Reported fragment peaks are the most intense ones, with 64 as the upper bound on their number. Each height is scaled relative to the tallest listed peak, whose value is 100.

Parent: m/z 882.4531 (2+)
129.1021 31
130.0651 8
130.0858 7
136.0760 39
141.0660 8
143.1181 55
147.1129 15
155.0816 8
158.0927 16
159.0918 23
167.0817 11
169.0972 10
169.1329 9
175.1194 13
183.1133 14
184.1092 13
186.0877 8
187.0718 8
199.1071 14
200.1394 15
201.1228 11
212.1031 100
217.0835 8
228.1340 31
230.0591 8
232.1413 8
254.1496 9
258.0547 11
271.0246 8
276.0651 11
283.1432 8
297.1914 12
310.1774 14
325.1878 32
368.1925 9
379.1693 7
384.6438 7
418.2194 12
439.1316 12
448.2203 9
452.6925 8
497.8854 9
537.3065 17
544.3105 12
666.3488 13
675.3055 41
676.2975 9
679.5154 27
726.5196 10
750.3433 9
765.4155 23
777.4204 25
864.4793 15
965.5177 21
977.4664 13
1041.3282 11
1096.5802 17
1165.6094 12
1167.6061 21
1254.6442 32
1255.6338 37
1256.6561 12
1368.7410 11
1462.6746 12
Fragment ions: y1-H2O 129.1021, y1-NH3 130.0858, imm(Y) 136.0760, y1 147.1129, a2 158.0927, b2 186.0877, b3 283.1432, y2 310.1774, internal-PNI 325.1878, b4-H2O 379.1693, y4 537.3065, y5 666.3488, y6 765.4155, y7 864.4793, y8 965.5177, y9 1096.5802, y10 1167.6061, y11 1254.6442
What it could be:
1) NAPNISAMTVVENLYK, very strong, 99%
Modifications: none; Elemental formula: C77H126N20O25S; Theoretical neutral mass: 1762.8924 Da; Mass error: -0.4 ppm; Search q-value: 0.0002; Protein: CLIC N-terminal domain-containing protein (RRG08_021167, A0AAE0Z783); Position in protein: 122-137; Protein's organism: Elysia crispata; Neutral mass: 1762.892 Da; Order not fixed by the main ion series: N1-A2, N4-I5, N13-L14

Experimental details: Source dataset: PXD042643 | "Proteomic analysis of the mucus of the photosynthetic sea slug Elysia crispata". This one is from Elysia crispata. The sample: material: mucus; time: adult. Proteolytic enzyme: trypsin. Spectra were recorded on Q Exactive using HCD fragmentation.